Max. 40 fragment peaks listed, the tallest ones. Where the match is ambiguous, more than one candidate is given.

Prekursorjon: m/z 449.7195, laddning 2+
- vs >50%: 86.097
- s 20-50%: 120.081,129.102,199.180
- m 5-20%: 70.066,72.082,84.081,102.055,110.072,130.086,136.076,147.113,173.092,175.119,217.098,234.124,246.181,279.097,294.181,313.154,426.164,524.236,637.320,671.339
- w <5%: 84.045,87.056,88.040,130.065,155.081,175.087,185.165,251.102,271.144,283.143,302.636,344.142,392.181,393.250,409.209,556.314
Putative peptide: NFIDDFK (prob. 0.99)
PTMs: none
Mass error: +1.3 ppm
Share of listed intensity explained: 60%
From protein: FAS associated factor 2 (EmuJ_001033500, A0A068YK11)
Protein's organism: Echinococcus multilocularis
Fragment annotation:
immonium K-NH3 84.08
immonium L/I 86.10
a1 87.06
immonium D 88.04
immonium F 120.08
y1-H2O 129.10
y1-NH3 130.09
y1 147.11
a2 234.12
y2 294.18
y3-NH3 392.18
y3 409.21
y4 524.24
y5 637.32

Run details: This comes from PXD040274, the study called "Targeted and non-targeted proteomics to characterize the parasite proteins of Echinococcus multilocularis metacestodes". Sample: Echinococcus multilocularis. Experimental condition: material: metacestode vesicle tissue; method: nanoLC C18, Q Exactive, data-dependent label-free. Digestion enzyme: trypsin. The fragments were produced by HCD.